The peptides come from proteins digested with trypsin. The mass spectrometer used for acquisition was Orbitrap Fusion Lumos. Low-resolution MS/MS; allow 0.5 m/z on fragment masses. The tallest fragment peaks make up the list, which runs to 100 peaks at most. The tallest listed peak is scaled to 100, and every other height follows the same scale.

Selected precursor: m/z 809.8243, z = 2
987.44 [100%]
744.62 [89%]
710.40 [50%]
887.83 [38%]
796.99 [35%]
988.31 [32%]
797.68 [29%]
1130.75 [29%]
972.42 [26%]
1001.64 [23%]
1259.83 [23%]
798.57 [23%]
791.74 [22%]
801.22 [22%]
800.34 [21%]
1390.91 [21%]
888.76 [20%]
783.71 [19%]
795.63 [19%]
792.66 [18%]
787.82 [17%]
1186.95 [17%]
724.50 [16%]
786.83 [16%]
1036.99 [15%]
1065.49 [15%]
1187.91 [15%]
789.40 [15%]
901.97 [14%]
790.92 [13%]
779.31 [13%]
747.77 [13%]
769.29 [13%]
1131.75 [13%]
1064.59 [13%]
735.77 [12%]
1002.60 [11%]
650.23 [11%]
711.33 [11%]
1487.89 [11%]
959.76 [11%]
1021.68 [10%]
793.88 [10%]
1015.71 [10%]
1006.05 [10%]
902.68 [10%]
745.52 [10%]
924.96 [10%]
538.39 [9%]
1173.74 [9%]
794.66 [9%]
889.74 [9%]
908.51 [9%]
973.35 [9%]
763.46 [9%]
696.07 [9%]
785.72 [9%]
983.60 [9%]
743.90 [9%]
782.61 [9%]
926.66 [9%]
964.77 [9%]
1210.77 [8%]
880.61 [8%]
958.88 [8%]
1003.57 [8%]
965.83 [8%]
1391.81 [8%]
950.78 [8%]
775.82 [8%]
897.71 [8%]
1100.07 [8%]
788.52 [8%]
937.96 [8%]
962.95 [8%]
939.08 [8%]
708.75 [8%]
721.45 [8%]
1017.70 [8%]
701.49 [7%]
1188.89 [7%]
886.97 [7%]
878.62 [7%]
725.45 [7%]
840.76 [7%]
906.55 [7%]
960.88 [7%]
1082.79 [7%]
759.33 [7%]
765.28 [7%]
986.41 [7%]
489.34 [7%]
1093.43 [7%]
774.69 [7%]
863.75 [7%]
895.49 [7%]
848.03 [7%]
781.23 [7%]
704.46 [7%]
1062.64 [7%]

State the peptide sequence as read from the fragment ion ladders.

Precursor: m/z 809.8243; charge: 2+; neutral mass: 1617.634 Da.

In the y series, reading runs from the C-terminus and begins at water plus a proton (19.018):
y? 538.39: +519.37 = residues left unassigned
y? 724.50: +186.11 = W
y? 887.83: +163.33 = Y
y? 1001.64: +113.81 = N
y? 1130.75: +129.11 = E
y? 1259.83: +129.08 = E
y? 1390.91: +131.08 = M
y? 1487.89: +96.98 = P
From: last y ion; to: whole peptide (MH+); difference: 130.75 = M

From a start of one proton (1.007), the b ions read from the N-terminal end:
b? 489.34: +488.33 = residues left unassigned
b? 895.49: +406.15 = residues left unassigned
b? 1210.77: +315.28 = a gap that could be E + W
From the end of the b ladder to the whole peptide (MH+, less water): 389.86 = residues left unassigned

Joining the ladders at b 1210.77 and y 538.39: 129.51 = E

Result: MPMEENYWE<gap 389.86>, incomplete where a mass is shown.

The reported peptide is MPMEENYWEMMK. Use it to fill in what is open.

The gap of 389.86 is MMK, calculated 390.176.
Total: 1617.634 Da calculated, 1617.634 Da from the precursor.

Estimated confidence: very high
Peak annotations:
489.34	b4
538.39	y4
696.07	y10 2+
704.46	a6
724.50	y5
725.45	y5 M+1
744.62	y11 2+
801.22	precursor-H2O 2+
878.62	b7-NH3
887.83	y6
888.76	y6 M+1
895.49	b7
1001.64	y7
1002.60	y7 M+1
1064.59	b8-NH3
1130.75	y8
1131.75	y8 M+1
1210.77	b9
1259.83	y9
1390.91	y10
1391.81	y10 M+1
1487.89	y11